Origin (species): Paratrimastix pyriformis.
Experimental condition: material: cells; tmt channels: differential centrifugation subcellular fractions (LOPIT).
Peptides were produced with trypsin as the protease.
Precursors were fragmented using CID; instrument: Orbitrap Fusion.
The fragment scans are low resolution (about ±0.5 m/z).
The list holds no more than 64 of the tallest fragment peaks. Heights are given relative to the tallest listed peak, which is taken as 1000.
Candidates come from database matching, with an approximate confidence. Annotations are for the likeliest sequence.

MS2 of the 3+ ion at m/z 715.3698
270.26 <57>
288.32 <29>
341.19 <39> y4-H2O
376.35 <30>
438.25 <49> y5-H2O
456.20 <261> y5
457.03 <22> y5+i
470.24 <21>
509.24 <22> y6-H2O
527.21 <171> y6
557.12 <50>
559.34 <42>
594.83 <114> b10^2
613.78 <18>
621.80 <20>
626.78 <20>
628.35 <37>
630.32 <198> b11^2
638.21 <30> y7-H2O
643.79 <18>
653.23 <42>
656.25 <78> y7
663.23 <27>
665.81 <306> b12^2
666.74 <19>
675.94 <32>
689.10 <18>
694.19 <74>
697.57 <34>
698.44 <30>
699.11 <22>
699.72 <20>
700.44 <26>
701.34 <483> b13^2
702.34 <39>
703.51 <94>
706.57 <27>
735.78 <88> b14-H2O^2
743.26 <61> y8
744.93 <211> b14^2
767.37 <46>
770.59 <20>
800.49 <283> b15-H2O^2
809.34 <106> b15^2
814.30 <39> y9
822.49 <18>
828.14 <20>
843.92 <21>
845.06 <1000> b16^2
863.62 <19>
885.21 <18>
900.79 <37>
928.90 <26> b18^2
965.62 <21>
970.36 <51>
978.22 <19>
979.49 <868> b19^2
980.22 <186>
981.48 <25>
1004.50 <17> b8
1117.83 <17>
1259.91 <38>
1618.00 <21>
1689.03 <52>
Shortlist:
- [TMT6plex]-ATASTDEVLAAAASEAPATPA | 90%
PTMs: a TMT 6/10/11-plex tag on the N-terminus; Chemical formula: C88[13C]4H151N22[15N]O35; Calculated mass: 2143.0847 Da; Share of listed intensity explained: 75%; Observed mass: 2143.088 Da; Specificity: one end was not made by the enzyme; Order not fixed by the main ion series: A1-V8, L9-A10, P17-A18, P20-A21